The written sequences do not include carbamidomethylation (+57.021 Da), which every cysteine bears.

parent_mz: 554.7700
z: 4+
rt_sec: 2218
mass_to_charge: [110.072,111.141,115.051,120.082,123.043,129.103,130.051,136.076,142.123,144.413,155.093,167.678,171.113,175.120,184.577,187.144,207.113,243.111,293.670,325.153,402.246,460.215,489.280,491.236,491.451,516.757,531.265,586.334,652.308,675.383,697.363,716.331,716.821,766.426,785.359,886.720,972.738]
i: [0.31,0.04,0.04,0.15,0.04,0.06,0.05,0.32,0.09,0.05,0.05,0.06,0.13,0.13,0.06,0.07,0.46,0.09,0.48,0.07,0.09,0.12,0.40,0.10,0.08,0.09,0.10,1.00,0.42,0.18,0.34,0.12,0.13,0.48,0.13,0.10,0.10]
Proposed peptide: SFFHQHYLGGQ[+0.9840]EPTPSNIR
Certainty: 45%
Lower-ranked matches: SFFHQ[+0.9840]HYLGGQEPTPSNIR (40%)
Protein match: Large proline-rich protein BAG6 (BAG6, P46379) | Position in protein: 787-805 | Observed mass: 2215.051 Da
Matched peaks (first sequence):
m/z 110.072: immonium H
m/z 115.051: int. GG
m/z 120.082: immonium F
m/z 136.076: immonium Y
m/z 171.113: int. LG
m/z 175.120: y1
m/z 207.113: a2
m/z 293.670: y5^2
m/z 402.246: y3
m/z 489.280: y4
m/z 586.334: y5
m/z 716.821: b12^2
m/z 766.426: y7-H2O

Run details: Material from Homo sapiens was analysed. Digestion enzyme: trypsin. Fragmentation: HCD.